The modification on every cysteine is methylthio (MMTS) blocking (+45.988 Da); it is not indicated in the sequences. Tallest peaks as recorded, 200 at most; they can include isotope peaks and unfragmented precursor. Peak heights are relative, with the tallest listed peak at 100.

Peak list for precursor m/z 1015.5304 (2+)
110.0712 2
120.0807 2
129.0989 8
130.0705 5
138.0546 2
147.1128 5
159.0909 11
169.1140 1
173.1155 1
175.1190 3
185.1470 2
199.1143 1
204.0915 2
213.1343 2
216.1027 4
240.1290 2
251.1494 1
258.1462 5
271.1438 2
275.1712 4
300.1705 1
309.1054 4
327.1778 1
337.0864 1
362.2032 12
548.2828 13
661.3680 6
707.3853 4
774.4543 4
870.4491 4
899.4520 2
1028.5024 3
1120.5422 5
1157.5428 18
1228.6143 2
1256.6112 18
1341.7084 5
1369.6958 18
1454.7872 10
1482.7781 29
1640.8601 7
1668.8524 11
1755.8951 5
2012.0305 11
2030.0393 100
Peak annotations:
147.1128: y1 +K
275.1712: y2 +Q
362.2032: y3 +S
548.2828: y4 +W
661.3680: y5 +L
774.4543: y6 +L
899.4520: b8
1028.5024: b9 +E
1157.5428: b10 +E
1256.6112: b11 +V
1369.6958: b12 +L
1482.7781: b13 +L
1668.8524: b14 +W
1755.8951: b15 +S
258.1462: y2-NH3
1228.6143: a11
1341.7084: a12
1454.7872: a13
1640.8601: a14
300.1705: int. LW
159.0909: immonium W
Call: VLNTERGEEEVLLWSQK - 99%
Modified residues: none | Formula: C89H144N24O30 | Calculated mass: 2029.0480 Da | Intensity explained: 52% | Backbone bonds with an ion: 9 of 16 | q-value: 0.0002 | Protein: Acrosin-binding protein (EOD39_9631, A0A662YW49) | Position in protein: 688-704

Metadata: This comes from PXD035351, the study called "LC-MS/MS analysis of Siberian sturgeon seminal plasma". The biological material was derived from Acipenser baerii. Conditions of this sample: material: seminal plasma; treatment: LH-RH injection. Digested with trypsin. Instrument used: Orbitrap Exploris 480.